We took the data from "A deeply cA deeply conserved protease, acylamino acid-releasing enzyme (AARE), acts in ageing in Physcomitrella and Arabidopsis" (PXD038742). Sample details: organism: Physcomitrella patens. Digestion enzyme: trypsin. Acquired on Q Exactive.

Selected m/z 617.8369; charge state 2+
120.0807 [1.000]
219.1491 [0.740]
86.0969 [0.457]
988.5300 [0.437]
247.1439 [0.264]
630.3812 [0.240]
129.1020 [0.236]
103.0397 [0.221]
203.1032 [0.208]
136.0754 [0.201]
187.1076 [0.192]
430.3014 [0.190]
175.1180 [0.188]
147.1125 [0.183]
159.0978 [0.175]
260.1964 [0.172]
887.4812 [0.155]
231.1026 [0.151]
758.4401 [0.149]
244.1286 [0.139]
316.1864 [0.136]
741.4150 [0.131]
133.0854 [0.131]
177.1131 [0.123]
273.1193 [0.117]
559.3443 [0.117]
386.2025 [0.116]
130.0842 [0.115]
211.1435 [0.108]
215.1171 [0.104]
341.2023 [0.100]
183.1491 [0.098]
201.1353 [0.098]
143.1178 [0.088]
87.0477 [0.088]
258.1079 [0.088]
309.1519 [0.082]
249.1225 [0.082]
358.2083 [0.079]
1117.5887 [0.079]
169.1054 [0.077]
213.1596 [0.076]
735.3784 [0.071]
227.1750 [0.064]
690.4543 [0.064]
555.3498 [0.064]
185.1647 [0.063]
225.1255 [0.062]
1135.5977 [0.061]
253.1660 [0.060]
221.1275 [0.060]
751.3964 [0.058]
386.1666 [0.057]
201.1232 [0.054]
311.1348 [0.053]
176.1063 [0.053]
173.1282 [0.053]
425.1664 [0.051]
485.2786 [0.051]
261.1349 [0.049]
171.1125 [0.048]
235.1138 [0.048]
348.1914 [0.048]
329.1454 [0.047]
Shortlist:
#1 VFTEQAEGILK - 0.99
PTMs: none
Calculated mass: 1233.6605 Da
Precursor error: -1.0 ppm
Explained intensity: 58%
Cleavages seen: 9 of 10
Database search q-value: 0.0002
Precursor neutral mass: 1233.659 Da
Peak annotations: {"120.0807": "immonium F", "219.1491": "a2", "86.0969": "immonium L/I", "988.5300": "y9", "247.1439": "b2", "630.3812": "y6", "129.1020": "y1-H2O", "430.3014": "y4", "147.1125": "y1", "260.1964": "y2", "887.4812": "y8", "758.4401": "y7", "741.4150": "y7-NH3", "559.3443": "y5", "130.0842": "y1-NH3", "143.1178": "internal-GI-CO", "258.1079": "internal-EQ", "249.1225": "internal-FT", "1117.5887": "y10-H2O", "227.1750": "internal-IL", "1135.5977": "y10", "221.1275": "internal-FT-CO", "386.1666": "internal-QAEG", "311.1348": "internal-EQA-H2O", "171.1125": "internal-GI", "348.1914": "b3", "329.1454": "internal-EQA"}